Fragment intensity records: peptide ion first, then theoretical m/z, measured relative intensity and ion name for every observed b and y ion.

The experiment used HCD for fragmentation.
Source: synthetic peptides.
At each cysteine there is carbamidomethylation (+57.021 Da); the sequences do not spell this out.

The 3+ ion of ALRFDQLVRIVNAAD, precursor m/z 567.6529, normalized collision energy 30
m/z=748.94, intensity=100, assignment=b13^2+
m/z=713.42, intensity=71, assignment=b12^2+
m/z=784.46, intensity=36, assignment=b14^2+
m/z=134.04, intensity=21, assignment=y1
m/z=656.40, intensity=16, assignment=b11^2+
m/z=205.08, intensity=9, assignment=y2
m/z=606.86, intensity=5, assignment=b10^2+
m/z=550.32, intensity=4, assignment=b9^2+
m/z=603.32, intensity=4, assignment=b5
m/z=731.38, intensity=3, assignment=b6
m/z=366.20, intensity=1, assignment=b6^2+

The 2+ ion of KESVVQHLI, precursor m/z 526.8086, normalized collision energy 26
m/z=404.72, intensity=100, assignment=b7^2+
m/z=461.26, intensity=99, assignment=b8^2+
m/z=808.43, intensity=43, assignment=b7
m/z=795.47, intensity=30, assignment=y7
m/z=924.51, intensity=28, assignment=y8
m/z=671.37, intensity=19, assignment=b6
m/z=245.19, intensity=17, assignment=y2
m/z=382.24, intensity=15, assignment=y3
m/z=510.30, intensity=10, assignment=y4
m/z=609.37, intensity=10, assignment=y5
m/z=258.14, intensity=7, assignment=b2
m/z=543.31, intensity=7, assignment=b5
m/z=444.25, intensity=5, assignment=b4
m/z=708.44, intensity=4, assignment=y6
m/z=921.52, intensity=3, assignment=b8
m/z=132.10, intensity=2, assignment=y1
m/z=345.18, intensity=2, assignment=b3

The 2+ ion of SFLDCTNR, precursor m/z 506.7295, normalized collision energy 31
m/z=778.35, intensity=100, assignment=y6
m/z=665.27, intensity=67, assignment=y5
m/z=550.24, intensity=54, assignment=y4
m/z=235.11, intensity=50, assignment=b2
m/z=175.12, intensity=9, assignment=y1
m/z=390.21, intensity=8, assignment=y3
m/z=289.16, intensity=5, assignment=y2
m/z=463.22, intensity=5, assignment=b4
m/z=348.19, intensity=4, assignment=b3
m/z=389.68, intensity=4, assignment=y6^2+
m/z=925.42, intensity=3, assignment=y7
m/z=275.62, intensity=2, assignment=y4^2+

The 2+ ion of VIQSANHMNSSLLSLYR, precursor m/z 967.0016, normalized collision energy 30
m/z=1183.61, intensity=100, assignment=y10
m/z=1052.57, intensity=92, assignment=y9
m/z=860.93, intensity=65, assignment=y15^2+
m/z=796.90, intensity=64, assignment=y14^2+
m/z=1320.67, intensity=64, assignment=y11
m/z=1434.72, intensity=55, assignment=y12
m/z=750.39, intensity=51, assignment=b7
m/z=538.30, intensity=48, assignment=y4
m/z=938.53, intensity=38, assignment=y8
m/z=341.22, intensity=37, assignment=b3
m/z=917.47, intensity=34, assignment=y16^2+
m/z=175.12, intensity=33, assignment=y1
m/z=660.84, intensity=29, assignment=y11^2+
m/z=881.43, intensity=29, assignment=b8
m/z=1592.78, intensity=29, assignment=y14
m/z=651.38, intensity=28, assignment=y5
m/z=753.38, intensity=24, assignment=y13^2+
m/z=717.86, intensity=23, assignment=y12^2+
m/z=213.16, intensity=21, assignment=b2
m/z=338.18, intensity=21, assignment=y2
m/z=428.25, intensity=17, assignment=b4
m/z=451.27, intensity=17, assignment=y3
m/z=764.47, intensity=16, assignment=y6
m/z=851.50, intensity=16, assignment=y7
m/z=995.47, intensity=16, assignment=b9
m/z=1505.75, intensity=16, assignment=y13
m/z=1395.70, intensity=15, assignment=b13
m/z=1720.84, intensity=13, assignment=y15
m/z=499.29, intensity=12, assignment=b5
m/z=613.33, intensity=6, assignment=b6
m/z=1282.62, intensity=6, assignment=b12
m/z=1082.50, intensity=5, assignment=b10
m/z=1169.54, intensity=5, assignment=b11

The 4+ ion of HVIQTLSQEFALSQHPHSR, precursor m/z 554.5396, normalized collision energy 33
m/z=496.26, intensity=100, assignment=y4
m/z=579.32, intensity=52, assignment=b5
m/z=590.30, intensity=42, assignment=y10^2+
m/z=848.41, intensity=40, assignment=y7
m/z=481.25, intensity=32, assignment=y8^2+
m/z=516.77, intensity=30, assignment=y9^2+
m/z=633.32, intensity=30, assignment=y5
m/z=237.13, intensity=27, assignment=b2
m/z=654.83, intensity=26, assignment=y11^2+
m/z=762.37, intensity=25, assignment=y13^2+
m/z=478.28, intensity=24, assignment=b4
m/z=961.50, intensity=21, assignment=y8
m/z=424.71, intensity=16, assignment=y7^2+
m/z=692.41, intensity=15, assignment=b6
m/z=390.22, intensity=14, assignment=b7^2+
m/z=350.22, intensity=13, assignment=b3
m/z=1032.53, intensity=12, assignment=y9
m/z=175.12, intensity=11, assignment=y1
m/z=262.15, intensity=11, assignment=y2
m/z=239.64, intensity=9, assignment=b4^2+
m/z=399.21, intensity=9, assignment=y3
m/z=1036.54, intensity=9, assignment=b9
m/z=718.86, intensity=7, assignment=y12^2+
m/z=290.17, intensity=5, assignment=b5^2+
m/z=317.16, intensity=4, assignment=y5^2+
m/z=1179.60, intensity=4, assignment=y10
m/z=518.77, intensity=3, assignment=b9^2+
m/z=779.44, intensity=3, assignment=b7
m/z=907.50, intensity=3, assignment=b8
m/z=346.71, intensity=2, assignment=b6^2+
m/z=546.28, intensity=2, assignment=y14^3+

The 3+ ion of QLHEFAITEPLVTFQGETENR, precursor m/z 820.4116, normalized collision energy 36
m/z=705.32, intensity=100, assignment=y6
m/z=1081.49, intensity=97, assignment=y9
m/z=980.44, intensity=59, assignment=y8
m/z=726.36, intensity=58, assignment=b6
m/z=833.37, intensity=55, assignment=y7
m/z=839.44, intensity=49, assignment=b7
m/z=289.16, intensity=34, assignment=y2
m/z=1180.56, intensity=34, assignment=y10
m/z=519.25, intensity=33, assignment=y4
m/z=1069.53, intensity=33, assignment=b9
m/z=175.12, intensity=27, assignment=y1
m/z=379.21, intensity=20, assignment=b3
m/z=655.32, intensity=18, assignment=b5
m/z=508.25, intensity=17, assignment=b4
m/z=940.49, intensity=13, assignment=b8
m/z=648.29, intensity=11, assignment=y5
m/z=1390.70, intensity=10, assignment=y12
m/z=418.20, intensity=7, assignment=y3
m/z=1293.64, intensity=7, assignment=y11
m/z=906.47, intensity=6, assignment=b16^2+
m/z=583.80, intensity=5, assignment=b10^2+
m/z=242.15, intensity=4, assignment=b2
m/z=470.75, intensity=3, assignment=b8^2+
m/z=535.27, intensity=3, assignment=b9^2+

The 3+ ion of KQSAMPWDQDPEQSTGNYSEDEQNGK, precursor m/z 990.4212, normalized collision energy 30
m/z=546.27, intensity=100, assignment=b5
m/z=906.38, intensity=72, assignment=y8
m/z=1187.52, intensity=64, assignment=b10
m/z=1240.51, intensity=43, assignment=y11
m/z=891.87, intensity=28, assignment=y16^2+
m/z=690.31, intensity=27, assignment=y6
m/z=1069.44, intensity=25, assignment=y9
m/z=944.43, intensity=22, assignment=b8
m/z=575.28, intensity=21, assignment=y5
m/z=1428.59, intensity=21, assignment=y13
m/z=819.35, intensity=19, assignment=y7
m/z=829.40, intensity=19, assignment=b7
m/z=1341.56, intensity=19, assignment=y12
m/z=318.18, intensity=15, assignment=y3
m/z=415.23, intensity=15, assignment=b4
m/z=1413.61, intensity=15, assignment=b12
m/z=204.13, intensity=9, assignment=y2
m/z=1072.49, intensity=9, assignment=b9
m/z=1183.49, intensity=9, assignment=y10
m/z=446.24, intensity=8, assignment=y4
m/z=707.31, intensity=7, assignment=b12^2+
m/z=147.11, intensity=6, assignment=y1
m/z=257.16, intensity=5, assignment=b2
m/z=771.34, intensity=5, assignment=b13^2+

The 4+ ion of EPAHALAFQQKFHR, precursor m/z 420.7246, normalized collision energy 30
m/z=495.77, intensity=100, assignment=y7^2+
m/z=459.25, intensity=91, assignment=y3
m/z=531.29, intensity=91, assignment=y8^2+
m/z=175.12, intensity=78, assignment=y1
m/z=715.40, intensity=69, assignment=y5
m/z=587.34, intensity=64, assignment=y4
m/z=312.18, intensity=51, assignment=y2
m/z=623.35, intensity=29, assignment=y10^2+
m/z=843.46, intensity=29, assignment=y6
m/z=461.59, intensity=22, assignment=y11^3+
m/z=422.23, intensity=18, assignment=y6^2+
m/z=587.83, intensity=16, assignment=y9^2+
m/z=330.85, intensity=11, assignment=y7^3+
m/z=485.27, intensity=11, assignment=y12^3+
m/z=294.17, intensity=7, assignment=y4^2+
m/z=358.20, intensity=4, assignment=y5^2+
m/z=691.88, intensity=2, assignment=y11^2+
m/z=727.39, intensity=2, assignment=y12^2+
m/z=990.53, intensity=2, assignment=y7

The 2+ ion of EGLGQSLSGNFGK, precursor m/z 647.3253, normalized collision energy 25
m/z=809.42, intensity=100, assignment=y8
m/z=609.30, intensity=74, assignment=y6
m/z=994.50, intensity=52, assignment=y10
m/z=722.38, intensity=37, assignment=y7
m/z=522.27, intensity=28, assignment=y5
m/z=204.13, intensity=19, assignment=y2
m/z=937.47, intensity=18, assignment=y9
m/z=187.07, intensity=17, assignment=b2
m/z=351.20, intensity=12, assignment=y3
m/z=300.16, intensity=11, assignment=b3
m/z=485.24, intensity=10, assignment=b5
m/z=497.75, intensity=7, assignment=y10^2+
m/z=357.18, intensity=5, assignment=b4
m/z=465.25, intensity=5, assignment=y4
m/z=147.11, intensity=4, assignment=y1
m/z=469.24, intensity=4, assignment=y9^2+
m/z=572.27, intensity=3, assignment=b6
m/z=582.80, intensity=3, assignment=y12^2+
m/z=685.35, intensity=3, assignment=b7
m/z=1090.52, intensity=3, assignment=b11
m/z=1107.58, intensity=3, assignment=y11
m/z=772.38, intensity=2, assignment=b8
m/z=943.45, intensity=2, assignment=b10

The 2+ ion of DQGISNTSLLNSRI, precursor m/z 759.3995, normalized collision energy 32
m/z=301.11, intensity=100, assignment=b3
m/z=1104.60, intensity=66, assignment=y10
m/z=244.09, intensity=56, assignment=b2
m/z=489.28, intensity=22, assignment=y4
m/z=802.48, intensity=22, assignment=y7
m/z=602.36, intensity=19, assignment=y5
m/z=1017.57, intensity=16, assignment=y9
m/z=903.53, intensity=15, assignment=y8
m/z=1274.71, intensity=14, assignment=y12
m/z=715.45, intensity=10, assignment=y6
m/z=375.24, intensity=9, assignment=y3
m/z=414.20, intensity=8, assignment=b4
m/z=1217.68, intensity=4, assignment=y11
m/z=288.20, intensity=3, assignment=y2
m/z=501.23, intensity=3, assignment=b5
m/z=716.32, intensity=1, assignment=b7

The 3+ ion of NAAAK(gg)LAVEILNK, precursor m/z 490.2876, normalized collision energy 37
m/z=261.16, intensity=100, assignment=y2
m/z=616.37, intensity=77, assignment=y5
m/z=374.24, intensity=71, assignment=y3
m/z=186.09, intensity=56, assignment=b2
m/z=786.47, intensity=56, assignment=y7
m/z=487.32, intensity=50, assignment=y4
m/z=715.43, intensity=47, assignment=y6
m/z=899.56, intensity=35, assignment=y8
m/z=257.12, intensity=29, assignment=b3
m/z=147.11, intensity=28, assignment=y1
m/z=328.16, intensity=7, assignment=b4
m/z=570.30, intensity=4, assignment=b5
m/z=571.35, intensity=4, assignment=y9^2+
m/z=683.38, intensity=4, assignment=b6
m/z=754.42, intensity=4, assignment=b7
m/z=131.08, intensity=3, assignment=y2^2+